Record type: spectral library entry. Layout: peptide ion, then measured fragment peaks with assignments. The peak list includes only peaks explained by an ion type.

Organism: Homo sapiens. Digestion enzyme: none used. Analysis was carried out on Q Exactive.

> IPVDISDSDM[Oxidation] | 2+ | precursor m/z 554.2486
166.053	100	y1
211.144	20	b2
263.070	17	y2-H2O
281.081	28	y2
312.155	61	internal PVD
397.245	27	a4
425.239	88	b4
510.327	31	a5
538.324	31	b5
740.384	20	b7
942.439	60	b9
Certainty: almost certain

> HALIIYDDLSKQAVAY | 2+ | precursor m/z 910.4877
181.109	27	a2
209.103	100	b2
299.173	15	internal QAV
304.178	31	b3-H2O
322.188	53	b3
407.276	20	a4
435.272	96	b4
548.355	47	b5
690.372	12	b12-H2O++
699.369	12	b12++
711.423	17	b6
826.442	16	b7
879.510	9	y8
941.474	35	b8
994.529	11	y9
1054.556	51	b9
1123.556	15	b10-H2O
1141.604	44	b10
1272.602	32	y11
1385.684	16	y12
1468.778	43	b13
1611.891	17	y14
Certainty: almost certain

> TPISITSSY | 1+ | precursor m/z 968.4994
302.170	7	internal SIT
312.192	16	b3
381.212	43	b4-H2O
399.223	48	b4
457.192	13	y4
484.310	13	a5
494.297	100	b5-H2O
512.309	33	b5
595.345	23	b6-H2O
613.356	41	b6
657.313	12	y6
682.379	19	b7-H2O
700.386	11	b7
769.411	27	b8-H2O
867.453	13	y8
950.478	26	parent-H2O
Certainty: almost certain

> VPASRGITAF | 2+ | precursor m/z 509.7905
141.102	3	internal PA-CO
145.097	2	internal TA-CO
166.086	22	y1
169.097	3	internal PA
169.133	6	a2
173.092	4	internal TA
197.129	4	b2
237.123	9	y2
338.171	1	y3
568.320	2	b6
582.335	12	internal PASRGI
653.410	4	a7
681.403	5	b7
751.409	16	y7
764.442	2	b8-H2O
782.451	7	b8
822.446	54	y8
825.492	6	a9
853.486	10	b9
901.483	1	y9-H2O
919.499	100	y9
1018.569	1	parent
Certainty: almost certain

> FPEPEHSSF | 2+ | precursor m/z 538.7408
166.086	18	y1
199.108	29	internal PE-CO
217.133	23	a2
227.102	38	internal PE
245.129	16	b2
253.118	11	y2
374.168	12	b3
447.194	16	b8-H2O++
451.194	8	internal PEHS
477.209	19	y4
590.255	15	internal PEPEH
685.294	17	y6-H2O
703.305	100	y6
737.319	20	b6
814.333	30	y7-H2O
832.342	22	y7
911.387	22	b8
929.398	89	y8
Certainty: almost certain

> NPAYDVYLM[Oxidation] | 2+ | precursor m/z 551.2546
136.076	37	immonium Y
166.053	100	y1
169.097	5	internal PA
195.076	5	b2-NH3
212.103	17	b2
215.139	11	y2-CH4SO
265.130	4	b3-H2O
266.114	6	b3-NH3
279.137	37	y2
283.140	13	b3
332.160	8	internal PAY
350.134	5	internal AYD
378.165	6	internal YDV
429.176	6	b4-NH3
446.202	6	b4
447.187	34	internal PAYD
543.216	4	b5-H2O
544.204	10	b5-NH3
546.255	14	internal PAYDV
561.230	25	b5
632.305	10	a6
643.273	17	b6-NH3
660.299	34	b6
795.372	4	a7
806.338	12	b7-NH3
823.368	10	b7
923.448	5	y8-CH4SO
Certainty: almost certain